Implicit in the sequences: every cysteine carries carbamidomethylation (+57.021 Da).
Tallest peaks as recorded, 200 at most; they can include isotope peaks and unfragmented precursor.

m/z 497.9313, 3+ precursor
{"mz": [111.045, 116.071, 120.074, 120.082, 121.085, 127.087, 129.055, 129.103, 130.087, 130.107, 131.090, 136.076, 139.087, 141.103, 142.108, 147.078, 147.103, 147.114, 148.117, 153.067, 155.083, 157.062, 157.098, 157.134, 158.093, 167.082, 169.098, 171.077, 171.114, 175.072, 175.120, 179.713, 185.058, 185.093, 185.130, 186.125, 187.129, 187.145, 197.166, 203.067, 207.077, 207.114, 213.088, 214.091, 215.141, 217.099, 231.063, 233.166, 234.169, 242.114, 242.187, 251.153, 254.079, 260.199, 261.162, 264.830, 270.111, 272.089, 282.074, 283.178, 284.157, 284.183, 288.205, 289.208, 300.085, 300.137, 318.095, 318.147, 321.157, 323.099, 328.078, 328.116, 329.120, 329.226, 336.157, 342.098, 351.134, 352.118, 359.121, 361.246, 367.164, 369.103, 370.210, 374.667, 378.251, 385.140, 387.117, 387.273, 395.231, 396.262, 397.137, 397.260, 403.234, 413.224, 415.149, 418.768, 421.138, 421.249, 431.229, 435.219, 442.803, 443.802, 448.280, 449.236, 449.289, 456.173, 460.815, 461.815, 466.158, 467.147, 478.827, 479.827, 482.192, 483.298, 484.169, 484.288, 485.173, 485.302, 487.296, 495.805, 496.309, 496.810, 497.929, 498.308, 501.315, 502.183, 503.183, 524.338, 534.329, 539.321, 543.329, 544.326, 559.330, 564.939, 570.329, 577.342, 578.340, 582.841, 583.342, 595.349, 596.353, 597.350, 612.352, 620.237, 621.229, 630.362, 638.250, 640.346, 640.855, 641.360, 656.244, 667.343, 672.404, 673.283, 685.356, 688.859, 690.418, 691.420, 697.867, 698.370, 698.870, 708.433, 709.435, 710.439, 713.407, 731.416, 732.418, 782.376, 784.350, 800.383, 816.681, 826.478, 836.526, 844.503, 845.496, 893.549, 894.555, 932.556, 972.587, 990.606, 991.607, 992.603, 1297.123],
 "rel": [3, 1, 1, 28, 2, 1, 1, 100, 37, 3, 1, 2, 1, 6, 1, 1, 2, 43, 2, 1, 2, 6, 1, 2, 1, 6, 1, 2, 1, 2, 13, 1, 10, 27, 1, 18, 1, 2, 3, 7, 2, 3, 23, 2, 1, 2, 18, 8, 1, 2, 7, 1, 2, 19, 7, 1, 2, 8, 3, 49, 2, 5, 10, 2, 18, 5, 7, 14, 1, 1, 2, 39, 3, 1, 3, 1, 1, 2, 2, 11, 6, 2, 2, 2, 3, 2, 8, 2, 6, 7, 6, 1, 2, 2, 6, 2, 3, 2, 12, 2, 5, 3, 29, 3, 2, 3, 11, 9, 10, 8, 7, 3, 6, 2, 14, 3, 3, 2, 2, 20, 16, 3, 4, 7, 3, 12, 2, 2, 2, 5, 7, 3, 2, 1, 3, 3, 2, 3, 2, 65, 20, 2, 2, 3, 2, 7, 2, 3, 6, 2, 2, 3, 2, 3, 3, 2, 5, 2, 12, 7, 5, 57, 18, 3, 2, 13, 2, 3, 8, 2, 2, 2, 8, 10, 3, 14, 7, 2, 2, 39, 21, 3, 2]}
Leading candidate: PDDSSPGKIFSTLK (0.99)
Elemental formula: C66H106N16O23; Calculated mass: 1490.7617 Da; Precursor mass error: +7.0 ppm; Matched intensity: 75%; Protein match: Raftlin-2 (RFTN2, Q52LD8); Order taken from the database: none
Labelled peaks: 120.082 imm(F) | 121.085 imm(F)+i | 127.087 int PG-28 | 129.103 y1-18 | 130.087 y1-17 | 130.107 y1-18+i | 131.090 y1-17+i | 147.078 int SS-28 | 147.114 y1 | 148.117 y1+i | 155.083 int PG | 157.062 int SS-18 | 175.072 int SS | 185.058 int DS-18 | 185.093 a2 | 186.125 int GK | 187.129 int GK+i | 187.145 int TL-28 | 203.067 int DS | 213.088 b2 | 214.091 b2+i | 215.141 int TL | 231.063 int DD | 233.166 int IF-28 | 234.169 int IF-28+i | 242.114 int SPG | 242.187 y2-18 | 260.199 y2 | 261.162 int IF | 283.178 int PGK | 284.183 int PGK+i | 300.085 int DDS-18 | 318.095 int DDS | 318.147 int FST-18 | 328.116 b3 | 329.120 b3+i | 336.157 int FST | 361.246 y3 | 370.210 int SPGK | 396.262 int PGKI | 397.137 b4-18 | 415.149 b4 | 418.768 y7^2 | 448.280 y4 | 484.169 b5-18 | 485.173 b5-18+i | 487.296 y9-17^2 | 495.805 y9^2 | 496.309 y9^2+i | 496.810 y9^2+2i | 497.929 prec^3 | 502.183 b5 | 503.183 b5+i | 539.321 y10^2 | 543.329 int PGKIF | 577.342 y5-18 | 578.340 y5-18+i | 582.841 y11^2 | 583.342 y11^2+i | 595.349 y5 | 596.353 y5+i | 630.362 int PGKIFS | 638.250 b7-18 | 640.346 y12^2 | 688.859 y13-18^2 | 690.418 y6-18 | 691.420 y6-18+i | 697.867 y13^2 | 698.370 y13^2+i | 698.870 y13^2+2i | 708.433 y6 | 709.435 y6+i | 710.439 y6+2i | 784.350 b8 | 836.526 y7 | 893.549 y8 | 894.555 y8+i | 972.587 y9-18 | 990.606 y9 | 991.607 y9+i | 992.603 y9+2i

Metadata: Sample species: Homo sapiens. Tandem mass spectra were obtained by HCD.